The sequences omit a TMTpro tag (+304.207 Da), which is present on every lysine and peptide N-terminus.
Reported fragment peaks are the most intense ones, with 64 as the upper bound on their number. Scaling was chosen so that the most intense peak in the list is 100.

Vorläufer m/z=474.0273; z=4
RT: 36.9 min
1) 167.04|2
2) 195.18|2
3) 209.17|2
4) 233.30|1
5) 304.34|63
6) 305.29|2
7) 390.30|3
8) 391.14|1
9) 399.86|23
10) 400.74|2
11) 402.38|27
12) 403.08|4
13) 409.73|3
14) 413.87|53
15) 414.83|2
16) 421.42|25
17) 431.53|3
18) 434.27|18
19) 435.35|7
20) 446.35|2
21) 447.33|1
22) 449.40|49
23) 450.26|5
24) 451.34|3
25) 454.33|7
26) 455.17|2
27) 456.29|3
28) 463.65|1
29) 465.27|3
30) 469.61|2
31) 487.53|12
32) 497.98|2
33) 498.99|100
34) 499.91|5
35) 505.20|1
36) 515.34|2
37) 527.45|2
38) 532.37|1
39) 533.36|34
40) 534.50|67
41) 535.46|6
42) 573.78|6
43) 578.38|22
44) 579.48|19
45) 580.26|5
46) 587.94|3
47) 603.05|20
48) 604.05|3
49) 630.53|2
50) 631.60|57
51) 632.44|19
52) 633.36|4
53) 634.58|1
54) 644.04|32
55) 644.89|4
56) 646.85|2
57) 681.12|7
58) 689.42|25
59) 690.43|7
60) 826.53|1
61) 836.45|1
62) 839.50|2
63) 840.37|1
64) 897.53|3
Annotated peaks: [(304.34, "y2 2+"), (498.99, "y5 2+"), (534.50, "y6 2+"), (603.05, "y7 2+"), (402.38, "y7 3+"), (631.60, "y8 2+"), (421.42, "y8 3+"), (681.12, "y9 2+"), (487.53, "y10 3+"), (434.27, "b1"), (533.36, "b2"), (689.42, "b4"), (826.53, "b5"), (413.87, "b5 2+"), (897.53, "b6"), (449.40, "b6 2+"), (644.04, "b9 2+"), (435.35, "b1 13C"), (690.43, "b4 13C")]
Rank 1: EVVGHAPYEKR
Confidence in the match: confident, 99%
Elemental formula: C73[13C]14H139N19[15N]4O23
Cleavages seen: 7 of 10
From protein: Large ribosomal subunit protein eL36 (RpL36, P49630)
Residues: 56-66
Measured neutral mass: 1892.080 Da

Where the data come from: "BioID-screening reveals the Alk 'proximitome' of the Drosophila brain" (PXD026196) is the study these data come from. In terms of species, the sample is from Drosophila melanogaster. Recorded for this sample: material: larval brain; extract: streptavidin pull-down of biotinylated proteins. Digestion of the proteins employed trypsin. Spectra were acquired by CID fragmentation; the instrument was Orbitrap Fusion Lumos. The fragment scans are low resolution (about ±0.5 m/z).